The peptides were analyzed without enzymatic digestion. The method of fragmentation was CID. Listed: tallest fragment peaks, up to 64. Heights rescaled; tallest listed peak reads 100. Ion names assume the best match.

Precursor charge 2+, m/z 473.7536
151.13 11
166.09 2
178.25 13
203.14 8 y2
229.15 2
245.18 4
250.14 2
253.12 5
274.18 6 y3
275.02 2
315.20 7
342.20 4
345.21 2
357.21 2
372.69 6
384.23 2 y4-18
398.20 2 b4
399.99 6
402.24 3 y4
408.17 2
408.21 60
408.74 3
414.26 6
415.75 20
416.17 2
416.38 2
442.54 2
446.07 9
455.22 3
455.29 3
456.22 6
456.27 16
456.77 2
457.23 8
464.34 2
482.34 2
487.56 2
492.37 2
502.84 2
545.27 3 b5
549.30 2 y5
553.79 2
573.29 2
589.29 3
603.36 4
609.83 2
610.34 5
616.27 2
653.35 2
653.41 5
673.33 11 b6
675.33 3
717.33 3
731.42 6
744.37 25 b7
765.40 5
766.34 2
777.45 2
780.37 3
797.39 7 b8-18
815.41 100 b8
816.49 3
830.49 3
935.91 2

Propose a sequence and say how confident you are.
TPAQFQAAL [99%]

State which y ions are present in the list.
y2, y3, y4 and y5.